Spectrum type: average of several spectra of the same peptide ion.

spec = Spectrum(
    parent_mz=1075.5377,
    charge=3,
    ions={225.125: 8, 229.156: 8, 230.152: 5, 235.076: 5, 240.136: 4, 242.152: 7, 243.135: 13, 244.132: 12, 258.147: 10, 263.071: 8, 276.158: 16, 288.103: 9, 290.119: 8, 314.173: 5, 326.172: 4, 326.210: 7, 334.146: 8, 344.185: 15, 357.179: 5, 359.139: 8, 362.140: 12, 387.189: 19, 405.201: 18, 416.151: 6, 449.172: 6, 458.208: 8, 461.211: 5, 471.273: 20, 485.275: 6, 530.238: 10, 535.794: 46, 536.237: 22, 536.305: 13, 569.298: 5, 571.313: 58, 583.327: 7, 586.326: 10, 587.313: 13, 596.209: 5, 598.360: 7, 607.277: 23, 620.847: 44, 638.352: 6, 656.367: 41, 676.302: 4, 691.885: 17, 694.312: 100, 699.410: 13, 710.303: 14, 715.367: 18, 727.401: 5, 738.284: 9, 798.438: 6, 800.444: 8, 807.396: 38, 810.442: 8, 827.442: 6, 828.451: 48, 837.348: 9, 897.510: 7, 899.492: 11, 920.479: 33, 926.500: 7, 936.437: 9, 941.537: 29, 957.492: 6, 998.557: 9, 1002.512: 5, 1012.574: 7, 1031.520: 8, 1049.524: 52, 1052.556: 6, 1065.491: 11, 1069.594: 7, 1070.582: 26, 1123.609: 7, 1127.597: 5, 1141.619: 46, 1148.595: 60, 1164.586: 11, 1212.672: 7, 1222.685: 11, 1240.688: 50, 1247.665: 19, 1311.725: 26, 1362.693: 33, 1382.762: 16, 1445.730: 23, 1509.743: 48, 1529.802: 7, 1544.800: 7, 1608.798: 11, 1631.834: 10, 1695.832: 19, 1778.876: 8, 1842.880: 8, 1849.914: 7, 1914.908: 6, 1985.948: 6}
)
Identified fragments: 276.16 = y2 +EK, 405.20 = y3 +E, 536.24 = y4 +M, 607.28 = y5 +A, 694.31 = y6 +S, 807.40 = y7 +I, 920.48 = y8 +L, 1049.52 = y9 +E, 1148.60 = y10 +V, 1247.67 = y11 +V, 1362.69 = y12 +D, 1608.80 = y14 +VM[Oxidation], 1695.83 = y15 +S, 1842.88 = y16 +M[Oxidation], 243.14 = b2 +[Acetyl]-SI, 344.19 = b3 +T, 587.31 = b5 +KD, 715.37 = b6 +Q, 828.45 = b7 +I, 941.54 = b8 +I, 471.27 = b8^2+, 1070.58 = b9 +E, 535.79 = b9^2+, 1141.62 = b10 +A, 571.31 = b10^2+, 1240.69 = b11 +V, 620.85 = b11^2+, 1311.73 = b12 +A, 656.37 = b12^2+, 1382.76 = b13 +A, 691.89 = b13^2+, 1529.80 = b14 +M[Oxidation], 258.15 = y2-18, 387.19 = y3-18, 676.30 = y6-18, 1031.52 = y9-18, 1445.73 = y13-64, 1544.80 = y14-64, 1631.83 = y15-64, 1778.88 = y16-64, 1849.91 = y17-64, 225.13 = b2-18, 326.17 = b3-18, 569.30 = b5-18, 810.44 = b7-18, 1123.61 = b10-18, 1222.69 = b11-18, 230.15 = TK internal, 235.08 = M[Oxidation]S internal, 242.15 = QI internal, 244.13 = KD internal, 263.07 = M[Oxidation]D internal, 290.12 = AAM[Oxidation] internal, 314.17 = IEA internal, 334.15 = M[Oxidation]SV internal, 357.18 = DQI internal, 362.14 = VM[Oxidation]D internal, 449.17 = SVM[Oxidation]D internal, 461.21 = VM[Oxidation]DV internal, 485.28 = KDQI internal, 536.31 = b9^2+ iso1
What it could be:
  [Acetyl]-SITKDQIIEAVAAM[Oxidation]SVM[Oxidation]DVVELISAMEEK	very high, 99%
Elemental formula: C137H234N32O50S3 | Matched intensity: 79% | Protein match: Large ribosomal subunit protein bL12 (rplL, P0A7K2) | Residues: 2-30 | Order not shown by the fragments: S1-I2, K4-D5, V16-M17, E28-K29

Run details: Source organism: Escherichia coli. The spectra were recorded with HCD fragmentation.